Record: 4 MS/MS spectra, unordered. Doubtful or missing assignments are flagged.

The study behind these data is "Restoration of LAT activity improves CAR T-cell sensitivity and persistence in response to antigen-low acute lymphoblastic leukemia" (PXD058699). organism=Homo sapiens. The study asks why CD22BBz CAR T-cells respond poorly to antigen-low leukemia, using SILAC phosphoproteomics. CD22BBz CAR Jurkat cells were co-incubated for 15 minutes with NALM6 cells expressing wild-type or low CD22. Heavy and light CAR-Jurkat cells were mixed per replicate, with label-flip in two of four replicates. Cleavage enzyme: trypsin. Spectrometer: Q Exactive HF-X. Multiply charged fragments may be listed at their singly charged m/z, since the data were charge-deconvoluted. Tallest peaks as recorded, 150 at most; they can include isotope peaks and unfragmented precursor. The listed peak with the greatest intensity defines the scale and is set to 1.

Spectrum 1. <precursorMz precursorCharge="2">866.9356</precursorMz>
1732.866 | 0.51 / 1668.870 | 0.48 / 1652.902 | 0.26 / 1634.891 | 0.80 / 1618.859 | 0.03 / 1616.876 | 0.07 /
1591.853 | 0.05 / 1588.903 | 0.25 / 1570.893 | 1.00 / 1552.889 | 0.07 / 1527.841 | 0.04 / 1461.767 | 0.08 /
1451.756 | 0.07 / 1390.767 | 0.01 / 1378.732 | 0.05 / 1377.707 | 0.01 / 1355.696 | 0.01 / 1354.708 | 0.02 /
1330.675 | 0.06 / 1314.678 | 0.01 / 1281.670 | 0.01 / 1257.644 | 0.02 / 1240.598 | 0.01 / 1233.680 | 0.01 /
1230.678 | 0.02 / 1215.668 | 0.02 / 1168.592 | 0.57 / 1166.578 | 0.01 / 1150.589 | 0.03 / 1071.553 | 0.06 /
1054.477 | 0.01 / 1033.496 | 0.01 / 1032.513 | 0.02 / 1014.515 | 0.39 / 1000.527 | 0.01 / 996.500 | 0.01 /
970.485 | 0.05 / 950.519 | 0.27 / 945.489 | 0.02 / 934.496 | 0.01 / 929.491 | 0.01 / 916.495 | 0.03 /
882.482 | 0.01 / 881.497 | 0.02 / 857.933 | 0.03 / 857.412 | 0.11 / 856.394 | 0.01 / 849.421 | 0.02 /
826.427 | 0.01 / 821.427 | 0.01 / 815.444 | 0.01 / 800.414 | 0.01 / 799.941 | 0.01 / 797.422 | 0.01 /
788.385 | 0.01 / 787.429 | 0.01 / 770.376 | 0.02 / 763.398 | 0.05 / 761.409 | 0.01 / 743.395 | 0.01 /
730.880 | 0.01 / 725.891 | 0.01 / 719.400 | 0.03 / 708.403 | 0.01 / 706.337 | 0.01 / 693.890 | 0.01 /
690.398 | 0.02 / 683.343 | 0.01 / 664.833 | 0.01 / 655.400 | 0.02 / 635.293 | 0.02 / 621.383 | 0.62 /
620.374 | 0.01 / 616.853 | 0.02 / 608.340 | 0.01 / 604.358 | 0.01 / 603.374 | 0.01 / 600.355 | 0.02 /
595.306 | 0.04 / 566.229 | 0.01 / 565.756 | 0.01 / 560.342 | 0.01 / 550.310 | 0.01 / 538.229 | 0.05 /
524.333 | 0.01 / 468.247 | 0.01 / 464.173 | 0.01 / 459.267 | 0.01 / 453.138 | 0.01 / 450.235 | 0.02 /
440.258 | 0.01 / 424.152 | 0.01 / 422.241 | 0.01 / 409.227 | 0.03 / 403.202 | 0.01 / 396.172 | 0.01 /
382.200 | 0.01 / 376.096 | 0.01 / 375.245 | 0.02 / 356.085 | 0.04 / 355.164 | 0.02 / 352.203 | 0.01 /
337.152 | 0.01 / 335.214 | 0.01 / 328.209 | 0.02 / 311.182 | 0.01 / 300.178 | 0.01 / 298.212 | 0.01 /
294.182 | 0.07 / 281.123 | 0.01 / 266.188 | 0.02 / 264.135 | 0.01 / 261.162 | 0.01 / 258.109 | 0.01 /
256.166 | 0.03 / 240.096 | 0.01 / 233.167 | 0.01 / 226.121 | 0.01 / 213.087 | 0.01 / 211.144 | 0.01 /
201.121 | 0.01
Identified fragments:
y2 +FR(+6) 328.21
y4 +PV 524.33
y5 +P 621.38
y6 +S(ph) 788.39
y11 1330.68
b3 +ALA 256.17
b4 +M(ox) 403.20
b7 +PGR(+6) 719.40
b9 +PE 945.49
y2-NH3 311.18
y5-NH3 604.36
y6-H2O 770.38
y8-H3PO4 916.50
y11-H3PO4(2+) 616.85
y13-H3PO4(2+) 725.89
b7-CH4SO 655.40
b9-CH4SO 881.50
b10-H3PO4 1014.52
precursor-H2O(2+) 857.93
precursor 1732.87
Likeliest peptide: ALAM(ox)PGR(+6)PES(ph)PPVFR(+6) 90%
Mods: oxidation on M4, a heavy SILAC label on R7, phosphorylation on S10 and a heavy SILAC label on R15
Chemical formula: C61[13C]12H118N21O23PS
Mass error: -0.2 ppm
Species: Homo sapiens
Residues whose order the peaks leave open: A1-A3, P5-R7, P8-E9, P12-V13, F14-R15

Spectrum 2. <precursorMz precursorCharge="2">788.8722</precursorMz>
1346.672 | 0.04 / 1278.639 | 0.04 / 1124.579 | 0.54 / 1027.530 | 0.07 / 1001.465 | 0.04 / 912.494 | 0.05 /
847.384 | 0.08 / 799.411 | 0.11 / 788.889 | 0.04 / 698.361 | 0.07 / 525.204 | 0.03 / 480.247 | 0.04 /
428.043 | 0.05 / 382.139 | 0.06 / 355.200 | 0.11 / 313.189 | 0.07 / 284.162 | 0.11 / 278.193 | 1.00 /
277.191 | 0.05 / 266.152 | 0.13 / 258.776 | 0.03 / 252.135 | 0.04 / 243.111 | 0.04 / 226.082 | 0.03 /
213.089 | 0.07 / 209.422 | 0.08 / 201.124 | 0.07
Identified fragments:
y2 +PR(+6) 278.19
y4 +SD 480.25
y6 +AF 698.36
y7 +T 799.41
y8 +L 912.49
y9 +D 1027.53
y10 +P 1124.58
b2 +LS 201.12
b3 +T(ph) 382.14
y12-H3PO4 1278.64
b3-H3PO4 284.16
b4-H3PO4 355.20
int(PD) 213.09
Likeliest peptide: LST(ph)APDLTAFSDPR(+6) 95%; or LS(ph)TAPDLTAFSDPR(+6) 5%
Same sequence; the site is what is uncertain.
Mods: phosphorylation on T3 and a heavy SILAC label on R14
Chemical formula: C59[13C]6H104N17O26P
Mass error: +1.3 ppm
Species: Homo sapiens
Residues whose order the peaks leave open: L1-S2, A9-F10, S11-D12, P13-R14

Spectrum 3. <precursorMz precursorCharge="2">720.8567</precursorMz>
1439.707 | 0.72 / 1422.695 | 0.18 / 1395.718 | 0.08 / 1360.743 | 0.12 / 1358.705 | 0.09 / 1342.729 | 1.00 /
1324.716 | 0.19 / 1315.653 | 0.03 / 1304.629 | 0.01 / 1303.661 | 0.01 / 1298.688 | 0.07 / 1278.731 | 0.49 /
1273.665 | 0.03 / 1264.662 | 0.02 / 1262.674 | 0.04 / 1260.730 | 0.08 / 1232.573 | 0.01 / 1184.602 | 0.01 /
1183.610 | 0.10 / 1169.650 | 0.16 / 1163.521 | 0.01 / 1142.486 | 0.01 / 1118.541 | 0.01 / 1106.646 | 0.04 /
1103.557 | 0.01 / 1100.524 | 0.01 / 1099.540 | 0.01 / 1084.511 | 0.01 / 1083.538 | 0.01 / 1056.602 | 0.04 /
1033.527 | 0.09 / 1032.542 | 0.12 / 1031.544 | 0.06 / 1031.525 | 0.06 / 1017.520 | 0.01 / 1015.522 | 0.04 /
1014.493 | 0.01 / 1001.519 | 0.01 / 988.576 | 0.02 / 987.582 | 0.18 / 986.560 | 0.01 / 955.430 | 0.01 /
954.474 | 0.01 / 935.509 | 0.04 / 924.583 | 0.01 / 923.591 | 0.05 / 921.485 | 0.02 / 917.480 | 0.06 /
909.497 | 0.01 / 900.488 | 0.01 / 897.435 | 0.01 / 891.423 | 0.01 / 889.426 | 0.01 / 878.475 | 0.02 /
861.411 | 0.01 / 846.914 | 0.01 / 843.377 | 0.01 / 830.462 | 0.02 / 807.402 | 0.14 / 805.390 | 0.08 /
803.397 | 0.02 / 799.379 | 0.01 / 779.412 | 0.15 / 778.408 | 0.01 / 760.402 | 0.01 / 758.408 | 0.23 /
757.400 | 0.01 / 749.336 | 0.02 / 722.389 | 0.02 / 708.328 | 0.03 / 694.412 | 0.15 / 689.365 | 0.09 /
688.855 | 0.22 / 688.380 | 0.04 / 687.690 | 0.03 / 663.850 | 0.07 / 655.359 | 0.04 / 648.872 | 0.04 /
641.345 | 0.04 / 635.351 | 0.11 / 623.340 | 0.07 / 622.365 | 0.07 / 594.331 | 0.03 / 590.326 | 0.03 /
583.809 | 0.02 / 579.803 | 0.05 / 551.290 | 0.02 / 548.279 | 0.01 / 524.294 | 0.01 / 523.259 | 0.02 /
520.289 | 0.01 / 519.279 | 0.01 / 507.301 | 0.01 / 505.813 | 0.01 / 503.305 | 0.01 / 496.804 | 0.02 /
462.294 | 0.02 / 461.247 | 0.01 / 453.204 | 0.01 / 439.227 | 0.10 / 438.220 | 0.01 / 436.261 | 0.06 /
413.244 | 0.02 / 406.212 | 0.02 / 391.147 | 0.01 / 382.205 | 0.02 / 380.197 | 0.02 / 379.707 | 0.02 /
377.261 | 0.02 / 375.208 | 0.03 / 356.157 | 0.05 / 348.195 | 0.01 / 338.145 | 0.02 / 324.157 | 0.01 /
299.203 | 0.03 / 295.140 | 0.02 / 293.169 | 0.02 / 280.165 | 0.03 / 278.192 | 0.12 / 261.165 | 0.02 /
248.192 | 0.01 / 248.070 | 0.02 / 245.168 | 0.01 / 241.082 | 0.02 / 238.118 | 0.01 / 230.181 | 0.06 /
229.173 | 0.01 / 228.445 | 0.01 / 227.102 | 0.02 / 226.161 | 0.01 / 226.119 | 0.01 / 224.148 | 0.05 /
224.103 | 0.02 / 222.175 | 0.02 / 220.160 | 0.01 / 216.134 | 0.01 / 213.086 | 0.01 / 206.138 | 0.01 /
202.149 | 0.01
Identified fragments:
y2 +PR(+6) 278.19
y3 +V 377.26
y4 +M(ox) 524.29
y6 +PH 758.41
y6(2+) 379.71
y8 +PK(+4) 987.58
b10 1163.52
y2-NH3 261.17
y6-CH4SO 694.41
y9-H3PO4 1056.60
b4-H3PO4 356.16
b6-H3PO4(2+) 293.17
precursor-CH4SO(2+) 688.86
Likeliest peptide: ATNS(ph)PK(+4)PHM(ox)VPR(+6) 60%; or AT(ph)NSPK(+4)PHM(ox)VPR(+6) 10%
Same sequence; the site is what is uncertain.

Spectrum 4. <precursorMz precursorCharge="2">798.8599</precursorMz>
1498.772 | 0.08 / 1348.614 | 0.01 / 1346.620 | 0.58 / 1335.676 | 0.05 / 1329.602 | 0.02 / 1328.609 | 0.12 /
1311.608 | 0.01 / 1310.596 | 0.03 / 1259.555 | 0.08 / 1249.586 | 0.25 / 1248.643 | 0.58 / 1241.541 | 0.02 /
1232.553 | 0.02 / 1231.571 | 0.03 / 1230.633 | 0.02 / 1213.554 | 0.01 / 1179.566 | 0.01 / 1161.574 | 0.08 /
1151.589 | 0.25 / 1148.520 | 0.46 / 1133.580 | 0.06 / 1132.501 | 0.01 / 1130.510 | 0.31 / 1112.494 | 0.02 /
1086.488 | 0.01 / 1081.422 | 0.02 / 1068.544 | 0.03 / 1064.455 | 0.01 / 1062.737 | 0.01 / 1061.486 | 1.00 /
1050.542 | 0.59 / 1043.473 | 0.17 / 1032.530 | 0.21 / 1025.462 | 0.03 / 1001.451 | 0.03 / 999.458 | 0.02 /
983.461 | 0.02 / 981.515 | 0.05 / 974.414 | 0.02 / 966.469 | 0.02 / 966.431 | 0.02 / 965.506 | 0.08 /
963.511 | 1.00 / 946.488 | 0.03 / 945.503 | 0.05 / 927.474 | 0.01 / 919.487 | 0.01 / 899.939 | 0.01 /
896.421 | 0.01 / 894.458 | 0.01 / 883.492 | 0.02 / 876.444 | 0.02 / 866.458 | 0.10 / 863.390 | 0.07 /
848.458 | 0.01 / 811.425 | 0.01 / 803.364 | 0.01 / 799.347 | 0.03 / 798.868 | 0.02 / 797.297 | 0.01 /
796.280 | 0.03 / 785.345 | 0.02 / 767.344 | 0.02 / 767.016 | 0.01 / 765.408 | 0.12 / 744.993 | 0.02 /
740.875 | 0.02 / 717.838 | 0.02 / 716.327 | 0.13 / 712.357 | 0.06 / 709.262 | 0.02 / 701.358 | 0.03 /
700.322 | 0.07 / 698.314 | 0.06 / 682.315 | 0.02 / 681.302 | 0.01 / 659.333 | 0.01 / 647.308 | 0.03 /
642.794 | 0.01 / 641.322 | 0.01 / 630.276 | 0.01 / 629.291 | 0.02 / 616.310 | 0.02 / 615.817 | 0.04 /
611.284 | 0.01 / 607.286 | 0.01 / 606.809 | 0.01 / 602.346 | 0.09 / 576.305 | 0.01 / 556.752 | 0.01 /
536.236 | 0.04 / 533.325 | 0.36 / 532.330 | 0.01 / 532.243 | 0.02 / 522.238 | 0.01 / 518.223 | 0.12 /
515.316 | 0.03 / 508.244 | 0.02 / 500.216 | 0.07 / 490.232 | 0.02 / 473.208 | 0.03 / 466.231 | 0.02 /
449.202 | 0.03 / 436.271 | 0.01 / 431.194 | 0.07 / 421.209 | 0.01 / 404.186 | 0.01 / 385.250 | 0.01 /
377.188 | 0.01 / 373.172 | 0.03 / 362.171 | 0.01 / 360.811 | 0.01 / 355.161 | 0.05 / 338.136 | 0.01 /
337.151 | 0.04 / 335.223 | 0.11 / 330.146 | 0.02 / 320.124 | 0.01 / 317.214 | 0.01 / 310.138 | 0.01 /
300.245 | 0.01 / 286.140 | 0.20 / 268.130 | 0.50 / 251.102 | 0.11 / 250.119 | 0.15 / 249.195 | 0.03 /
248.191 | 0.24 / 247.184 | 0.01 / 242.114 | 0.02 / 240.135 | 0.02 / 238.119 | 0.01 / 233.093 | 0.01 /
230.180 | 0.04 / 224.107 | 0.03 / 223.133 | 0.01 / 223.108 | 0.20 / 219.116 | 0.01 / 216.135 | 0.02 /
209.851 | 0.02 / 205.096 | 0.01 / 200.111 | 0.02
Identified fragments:
y2 +PK(+4) 248.19
y3 +S 335.22
y4 +T 436.27
y5 +P 533.33
y6 +S(ph) 700.32
y7 +Y 863.39
y9 +PT 1061.49
y10 +S 1148.52
y12 +PT 1346.62
b2 +YS 251.10
b4 +PT 449.20
b5 +S 536.24
y2-H2O 230.18
y3-H2O 317.21
y5-H2O 515.32
y6-H3PO4 602.35
y6-H2O 682.32
y7-H3PO4 765.41
y8-H3PO4 866.46
y9-H3PO4 963.51
y9-H2O 1043.47
y9-H2O(2+) 522.24
y10-H3PO4 1050.54
y10-H2O 1130.51
y11-H3PO4 1151.59
y12-H3PO4 1248.64
y12-H2O 1328.61
y13-H3PO4 1335.68
b2-H2O 233.09
b3-H2O 330.15
b4-H2O 431.19
b5-H2O 518.22
b7-H2O 716.33
b13-H3PO4 1348.61
a2 223.11
a4 421.21
a5 508.24
int(SPT-H2O) 268.13
int(SPT) 286.14
int(PTY) 362.17
int(SPTS) 373.17
int(PTSPTY) 647.31
y2 13C 249.20
y12-H2O 13C 1329.60
Likeliest peptide: YSPTSPTYS(ph)PTSPK(+4) 99%
Mods: phosphorylation on S9 and a SILAC label on K14
Chemical formula: C68H98[2H]4N15O27P
Mass error: -0.4 ppm
Species: Homo sapiens
Residues whose order the peaks leave open: Y1-S2, P3-T4, P6-T7, P13-K14